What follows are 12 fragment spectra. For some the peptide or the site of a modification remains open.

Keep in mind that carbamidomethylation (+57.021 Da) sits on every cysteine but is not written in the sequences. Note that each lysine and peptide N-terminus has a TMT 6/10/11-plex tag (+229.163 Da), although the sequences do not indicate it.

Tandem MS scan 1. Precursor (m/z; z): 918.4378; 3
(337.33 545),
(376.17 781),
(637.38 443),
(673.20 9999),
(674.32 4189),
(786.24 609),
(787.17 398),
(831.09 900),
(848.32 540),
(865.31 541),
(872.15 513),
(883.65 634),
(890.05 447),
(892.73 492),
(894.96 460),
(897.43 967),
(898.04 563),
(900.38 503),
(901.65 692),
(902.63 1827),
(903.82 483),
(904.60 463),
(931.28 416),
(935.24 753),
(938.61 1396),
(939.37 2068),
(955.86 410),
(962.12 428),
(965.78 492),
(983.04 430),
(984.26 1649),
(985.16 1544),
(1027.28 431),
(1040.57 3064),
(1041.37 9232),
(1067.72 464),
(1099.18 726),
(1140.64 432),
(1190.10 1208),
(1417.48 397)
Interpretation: GIYEGWYCASDECFLPEAK
Chance of being right: 60%
Also possible: nothing close
Neutral mass: 2752.292 Da
Interpreted peaks: 376.17 is y1, 673.20 is y4, 674.32 is y4 isotope, 786.24 is y5, 787.17 is y5 isotope, 831.09 is b12 2+, 935.24 is b6, 984.26 is b14 2+, 1041.37 is b15 2+

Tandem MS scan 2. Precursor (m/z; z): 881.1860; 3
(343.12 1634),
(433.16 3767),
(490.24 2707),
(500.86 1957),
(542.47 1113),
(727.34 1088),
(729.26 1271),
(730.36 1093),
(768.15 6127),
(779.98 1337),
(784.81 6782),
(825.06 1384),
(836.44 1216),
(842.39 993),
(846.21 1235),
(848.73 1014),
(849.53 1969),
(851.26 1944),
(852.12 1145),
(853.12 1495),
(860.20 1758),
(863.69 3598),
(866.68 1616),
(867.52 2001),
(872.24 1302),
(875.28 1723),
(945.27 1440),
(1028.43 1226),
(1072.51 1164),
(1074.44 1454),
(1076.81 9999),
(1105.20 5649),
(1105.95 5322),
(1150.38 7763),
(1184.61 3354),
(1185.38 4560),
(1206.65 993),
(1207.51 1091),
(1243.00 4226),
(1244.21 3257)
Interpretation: IFPAALQLVASGAVQLREDGK
Chance of being right: 99%
Also possible: nothing close
Monoisotopic mass: 2640.5369 Da
Neutral mass: 2640.536 Da
Interpreted peaks: 343.12 is b1, 433.16 is y2, 490.24 is b2, 542.47 is b8 2+, 729.26 is b5, 779.98 is y13 2+, 784.81 is b14 2+, 836.44 is y14 2+, 842.39 is b6, 848.73 is b15 2+, 875.28 is p-H2O 3+, 1028.43 is y18 2+, 1074.44 is y7, 1076.81 is y19 2+, 1105.20 is b19 2+, 1150.38 is y20 2+

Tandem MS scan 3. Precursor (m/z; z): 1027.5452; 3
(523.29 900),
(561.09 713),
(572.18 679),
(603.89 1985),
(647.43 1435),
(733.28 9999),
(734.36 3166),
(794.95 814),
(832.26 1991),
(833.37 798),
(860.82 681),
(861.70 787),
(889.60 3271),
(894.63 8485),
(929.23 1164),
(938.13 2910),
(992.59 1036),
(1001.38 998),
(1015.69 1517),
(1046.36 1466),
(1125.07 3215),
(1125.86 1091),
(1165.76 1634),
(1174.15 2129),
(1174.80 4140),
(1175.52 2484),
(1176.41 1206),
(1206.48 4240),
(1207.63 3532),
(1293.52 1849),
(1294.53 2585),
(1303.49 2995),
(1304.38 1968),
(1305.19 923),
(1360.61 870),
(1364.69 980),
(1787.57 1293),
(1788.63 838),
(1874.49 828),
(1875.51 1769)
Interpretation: QTIMETLEQGPMQASPNYVPIFK
Chance of being right: 99%
Also possible: nothing close
Monoisotopic mass: 3079.6128 Da
Neutral mass: 3079.614 Da
Interpreted peaks: 523.29 is y2, 572.18 is b3, 603.89 is y8 2+, 647.43 is y9 2+, 733.28 is y4, 734.36 is y4 isotope, 794.95 is b12 2+, 832.26 is b5 or y5, 860.82 is y13 2+, 889.60 is y14 2+, 894.63 is b14 2+, 929.23 is b15-H2O 2+ or b15-NH3 2+, 938.13 is b15 2+, 1046.36 is b7, 1125.07 is y18 2+ or b18 2+, 1174.80 is b19 2+, 1175.52 is b8, 1176.41 is b8 isotope, 1206.48 is y8, 1207.63 is y8 isotope, 1293.52 is y9, 1303.49 is b9, 1304.38 is b9 isotope, 1360.61 is b10, 1364.69 is y10, 1787.57 is b14, 1788.63 is b14 isotope

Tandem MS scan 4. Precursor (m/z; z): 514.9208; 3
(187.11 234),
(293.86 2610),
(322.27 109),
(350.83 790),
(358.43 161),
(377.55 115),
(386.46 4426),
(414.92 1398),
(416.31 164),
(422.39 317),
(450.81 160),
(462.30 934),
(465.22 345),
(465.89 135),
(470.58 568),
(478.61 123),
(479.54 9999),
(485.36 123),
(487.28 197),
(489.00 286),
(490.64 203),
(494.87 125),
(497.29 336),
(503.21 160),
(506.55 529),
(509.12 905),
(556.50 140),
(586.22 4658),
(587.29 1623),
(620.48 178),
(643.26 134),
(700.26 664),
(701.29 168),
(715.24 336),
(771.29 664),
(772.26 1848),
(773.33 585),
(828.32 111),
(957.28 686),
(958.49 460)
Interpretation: GQGGGGGAGEPGGAER
Chance of being right: 99%
Also possible: nothing close
Monoisotopic mass: 1541.7385 Da
Neutral mass: 1541.741 Da
Interpreted peaks: 293.86 is y6 2+ or b5 2+, 386.46 is y8 2+ or b8 2+, 414.92 is b9 2+, 422.39 is y9 2+, 479.54 is y11 2+ or b10 2+, 489.00 is y5, 509.12 is p-H2O 3+, 586.22 is y6 or b5, 643.26 is b6, 700.26 is b7, 701.29 is b7 isotope, 715.24 is y7, 771.29 is b8, 772.26 is y8, 773.33 is y8 isotope, 828.32 is b9

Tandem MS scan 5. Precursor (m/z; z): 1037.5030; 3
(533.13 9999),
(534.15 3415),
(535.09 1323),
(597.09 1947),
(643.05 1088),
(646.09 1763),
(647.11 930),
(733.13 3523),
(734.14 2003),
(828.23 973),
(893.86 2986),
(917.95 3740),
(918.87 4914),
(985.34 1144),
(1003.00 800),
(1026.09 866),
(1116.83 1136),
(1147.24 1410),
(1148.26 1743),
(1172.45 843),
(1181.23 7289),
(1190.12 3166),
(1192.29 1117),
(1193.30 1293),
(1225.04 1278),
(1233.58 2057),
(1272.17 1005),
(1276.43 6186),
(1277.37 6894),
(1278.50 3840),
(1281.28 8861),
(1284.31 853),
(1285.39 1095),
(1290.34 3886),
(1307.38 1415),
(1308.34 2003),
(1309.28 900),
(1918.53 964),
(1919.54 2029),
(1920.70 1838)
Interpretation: AQFTDAGNLEPETSLDPQSFSLPTCR
Chance of being right: 90%
Also possible: nothing close
Monoisotopic mass: 3109.4865 Da
Neutral mass: 3109.487 Da
Interpreted peaks: 533.13 is y4, 534.15 is y4 isotope, 597.09 is y10 2+, 646.09 is y5, 647.11 is y5 isotope, 733.13 is y6, 734.14 is y6 isotope, 917.95 is y16 2+, 1192.29 is y10, 1276.43 is b10, 1290.34 is y11-NH3, 1307.38 is y11

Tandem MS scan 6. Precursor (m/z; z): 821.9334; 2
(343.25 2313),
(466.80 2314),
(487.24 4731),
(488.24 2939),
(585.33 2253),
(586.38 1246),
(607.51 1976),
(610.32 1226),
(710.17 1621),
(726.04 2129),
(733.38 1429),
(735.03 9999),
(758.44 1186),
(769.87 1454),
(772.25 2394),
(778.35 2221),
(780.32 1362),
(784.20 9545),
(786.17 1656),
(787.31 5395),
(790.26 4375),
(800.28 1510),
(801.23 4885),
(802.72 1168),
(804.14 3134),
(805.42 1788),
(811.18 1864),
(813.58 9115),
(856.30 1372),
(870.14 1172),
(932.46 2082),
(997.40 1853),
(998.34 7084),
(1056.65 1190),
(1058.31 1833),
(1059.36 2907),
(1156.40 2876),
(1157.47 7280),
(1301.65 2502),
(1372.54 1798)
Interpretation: AADTANGVELEAPR
Chance of being right: 90%
Also possible: nothing close
Monoisotopic mass: 1641.8525 Da
Neutral mass: 1641.852 Da
Interpreted peaks: 343.25 is y3, 487.24 is b3, 585.33 is y5, 1058.31 is b9, 1156.40 is y11

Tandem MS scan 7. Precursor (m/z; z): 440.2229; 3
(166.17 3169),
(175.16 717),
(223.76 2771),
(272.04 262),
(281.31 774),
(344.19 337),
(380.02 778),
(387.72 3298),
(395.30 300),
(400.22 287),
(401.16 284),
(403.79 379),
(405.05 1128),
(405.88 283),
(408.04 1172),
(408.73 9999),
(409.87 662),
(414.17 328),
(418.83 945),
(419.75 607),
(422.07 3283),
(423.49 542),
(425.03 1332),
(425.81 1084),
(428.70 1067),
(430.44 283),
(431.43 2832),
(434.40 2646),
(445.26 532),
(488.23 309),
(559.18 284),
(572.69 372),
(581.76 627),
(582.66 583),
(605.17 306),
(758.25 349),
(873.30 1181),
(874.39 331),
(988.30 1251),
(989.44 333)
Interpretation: NTPSEDDRR
Chance of being right: 99%
Also possible: nothing close
Monoisotopic mass: 1317.6476 Da
Neutral mass: 1317.647 Da
Interpreted peaks: 166.17 is y2 2+, 175.16 is y1, 223.76 is y3 2+, 281.31 is y4 2+, 344.19 is b1, 434.40 is p-H2O 3+, 445.26 is b2, 488.23 is y8 2+, 572.69 is b8 2+, 758.25 is b5, 873.30 is b6, 988.30 is b7, 989.44 is b7 isotope

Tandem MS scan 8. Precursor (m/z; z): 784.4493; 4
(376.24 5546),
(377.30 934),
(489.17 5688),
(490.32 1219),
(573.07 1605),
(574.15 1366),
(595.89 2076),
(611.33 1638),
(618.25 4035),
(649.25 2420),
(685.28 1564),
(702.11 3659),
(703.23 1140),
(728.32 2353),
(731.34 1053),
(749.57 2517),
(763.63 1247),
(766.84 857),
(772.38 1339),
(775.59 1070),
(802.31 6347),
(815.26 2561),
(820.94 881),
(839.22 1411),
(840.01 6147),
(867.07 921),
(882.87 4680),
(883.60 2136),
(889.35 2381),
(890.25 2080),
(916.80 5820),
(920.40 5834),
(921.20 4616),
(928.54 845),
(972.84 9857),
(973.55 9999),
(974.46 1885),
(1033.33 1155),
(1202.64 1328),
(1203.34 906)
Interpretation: EWVDKYDPGALVIPFSGALELK
Chance of being right: 90%
Also possible: nothing close
Monoisotopic mass: 3133.7672 Da
Neutral mass: 3133.768 Da
Interpreted peaks: 376.24 is y1, 377.30 is y1 isotope, 489.17 is y2, 490.32 is y2 isotope, 595.89 is y9 2+, 618.25 is y3, 702.11 is y11 2+, 731.34 is y4, 749.57 is y12-H2O 2+, 802.31 is y5, 867.07 is b11 2+, 916.80 is b12 2+, 928.54 is y16 2+, 972.84 is b13 2+, 1202.64 is b18 2+

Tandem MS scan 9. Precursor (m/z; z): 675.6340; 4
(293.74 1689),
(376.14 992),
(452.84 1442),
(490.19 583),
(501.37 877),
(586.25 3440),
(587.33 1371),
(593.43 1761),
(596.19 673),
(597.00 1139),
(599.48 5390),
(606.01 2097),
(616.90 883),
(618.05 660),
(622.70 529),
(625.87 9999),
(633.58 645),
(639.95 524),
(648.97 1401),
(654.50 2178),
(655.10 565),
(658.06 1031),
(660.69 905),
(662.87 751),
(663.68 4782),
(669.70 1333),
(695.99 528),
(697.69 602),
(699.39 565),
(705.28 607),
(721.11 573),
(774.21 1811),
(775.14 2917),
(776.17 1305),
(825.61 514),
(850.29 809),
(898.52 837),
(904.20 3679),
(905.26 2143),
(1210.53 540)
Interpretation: QIASQFPPPPTPPPVDSQPLK
Chance of being right: 60%
Also possible: nothing close
Neutral mass: 2698.507 Da
Interpreted peaks: 293.74 is y3 2+, 376.14 is y1, 452.84 is b6 2+, 501.37 is b7 2+, 586.25 is y3, 587.33 is y3 isotope, 850.29 is y14 2+, 898.52 is y15 2+, 904.20 is b6, 905.26 is b6 isotope

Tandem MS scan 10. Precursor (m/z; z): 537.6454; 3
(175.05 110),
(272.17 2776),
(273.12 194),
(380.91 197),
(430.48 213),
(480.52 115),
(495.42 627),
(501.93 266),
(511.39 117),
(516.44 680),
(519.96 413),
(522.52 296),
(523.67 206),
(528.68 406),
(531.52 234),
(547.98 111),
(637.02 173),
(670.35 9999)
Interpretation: QIYNLIHLDPR
Chance of being right: 90%
Also possible: nothing close
Monoisotopic mass: 1609.9143 Da
Neutral mass: 1609.914 Da
Interpreted peaks: 272.17 is y2, 670.35 is b9 2+

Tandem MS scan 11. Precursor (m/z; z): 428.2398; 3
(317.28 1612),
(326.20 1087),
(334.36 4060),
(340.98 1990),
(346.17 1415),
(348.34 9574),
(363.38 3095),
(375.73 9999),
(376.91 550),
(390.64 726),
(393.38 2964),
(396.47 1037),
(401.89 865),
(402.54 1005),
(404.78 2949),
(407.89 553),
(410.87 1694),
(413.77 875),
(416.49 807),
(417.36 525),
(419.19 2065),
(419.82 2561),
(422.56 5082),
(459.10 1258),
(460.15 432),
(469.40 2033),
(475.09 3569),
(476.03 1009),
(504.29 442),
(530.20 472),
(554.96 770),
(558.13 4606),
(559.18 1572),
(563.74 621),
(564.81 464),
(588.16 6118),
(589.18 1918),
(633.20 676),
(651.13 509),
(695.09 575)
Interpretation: TQVHLEGNR
Chance of being right: 99%
Also possible: nothing close
Monoisotopic mass: 1281.6992 Da
Neutral mass: 1281.698 Da
Interpreted peaks: 346.17 is y3, 348.34 is b4 2+, 363.38 is y6 2+, 404.78 is b5 2+, 459.10 is b2, 469.40 is b6 2+, 475.09 is y4, 476.03 is y4 isotope, 530.20 is a3, 558.13 is b3, 559.18 is b3 isotope, 588.16 is y5, 589.18 is y5 isotope

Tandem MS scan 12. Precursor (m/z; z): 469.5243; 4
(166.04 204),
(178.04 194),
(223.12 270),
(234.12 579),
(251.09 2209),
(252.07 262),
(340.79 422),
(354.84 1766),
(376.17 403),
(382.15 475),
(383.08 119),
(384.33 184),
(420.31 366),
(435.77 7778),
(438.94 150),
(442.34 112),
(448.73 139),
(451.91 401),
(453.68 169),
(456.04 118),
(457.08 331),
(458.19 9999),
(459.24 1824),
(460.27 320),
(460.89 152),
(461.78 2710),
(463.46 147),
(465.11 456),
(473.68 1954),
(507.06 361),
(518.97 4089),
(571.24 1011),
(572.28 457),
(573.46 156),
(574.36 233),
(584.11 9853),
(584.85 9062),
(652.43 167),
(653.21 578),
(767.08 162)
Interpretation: IDLHMIRPYMK
Chance of being right: 99%
Also possible: nothing close
Monoisotopic mass: 1874.0676 Da
Neutral mass: 1874.068 Da
Interpreted peaks: 354.84 is b4 2+, 376.17 is y1, 420.31 is b5 2+, 435.77 is y8 3+, 458.19 is b2, 459.24 is b2 isotope, 465.11 is p-H2O 4+, 473.68 is y9 3+, 507.06 is y2, 518.97 is y6 2+, 571.24 is b3, 572.28 is b3 isotope, 584.11 is y7 2+

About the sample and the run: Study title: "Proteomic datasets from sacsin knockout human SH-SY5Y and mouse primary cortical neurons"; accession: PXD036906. The sample was prepared from Mus musculus. Enzymatic digestion was performed using trypsin. Peptide fragmentation: CID. Fragment tolerance: 0.5 m/z.